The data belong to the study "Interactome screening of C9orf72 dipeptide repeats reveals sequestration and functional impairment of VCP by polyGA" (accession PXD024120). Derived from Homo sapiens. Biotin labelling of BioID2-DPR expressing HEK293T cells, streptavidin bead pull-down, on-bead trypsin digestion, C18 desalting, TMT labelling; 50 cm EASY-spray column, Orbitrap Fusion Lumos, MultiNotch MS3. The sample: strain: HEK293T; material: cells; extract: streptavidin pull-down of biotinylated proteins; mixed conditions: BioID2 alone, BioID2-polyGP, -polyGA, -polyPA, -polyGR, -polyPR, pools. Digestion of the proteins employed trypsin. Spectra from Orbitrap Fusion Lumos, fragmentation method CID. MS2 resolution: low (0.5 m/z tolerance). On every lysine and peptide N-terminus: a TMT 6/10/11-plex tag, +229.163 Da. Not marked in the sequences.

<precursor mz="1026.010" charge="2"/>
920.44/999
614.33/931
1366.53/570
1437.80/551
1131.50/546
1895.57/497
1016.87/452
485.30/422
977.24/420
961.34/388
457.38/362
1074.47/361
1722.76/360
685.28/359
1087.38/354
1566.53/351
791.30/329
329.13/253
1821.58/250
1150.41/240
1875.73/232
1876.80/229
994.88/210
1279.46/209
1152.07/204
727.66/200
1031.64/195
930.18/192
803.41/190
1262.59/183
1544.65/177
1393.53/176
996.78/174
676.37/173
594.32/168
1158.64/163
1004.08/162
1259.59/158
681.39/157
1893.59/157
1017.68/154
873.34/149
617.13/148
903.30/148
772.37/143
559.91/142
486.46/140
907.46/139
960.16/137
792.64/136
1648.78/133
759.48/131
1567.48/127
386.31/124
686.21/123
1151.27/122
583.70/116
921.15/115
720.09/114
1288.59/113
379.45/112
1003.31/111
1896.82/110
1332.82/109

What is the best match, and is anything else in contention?
VGVEASEETPQTSSSSAR (99%)

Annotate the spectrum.
b1 329.13
b2 386.31
a3 457.38
b3 485.30
b3 iso1 486.46
y6 594.32
b4 614.33
b5 685.28
b5 iso1 686.21
b6 772.37
a7 873.34
y9-NH3 903.30
y9 920.44
y10-H2O 1003.31
parent-H2O++ 1016.87
b9 1131.50
y11 1150.41
y11 iso1 1151.27
y12 1279.46
y13 1366.53
y14 1437.80
b13 1544.65
y15 1566.53
y15 iso1 1567.48
y17 1722.76

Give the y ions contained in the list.
y6, y9, y11, y12, y13, y14, y15 and y17.

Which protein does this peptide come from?
GRB10-interacting GYF protein 2 (GIGYF2, Q6Y7W6), residues 362 to 379.

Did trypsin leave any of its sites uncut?
No.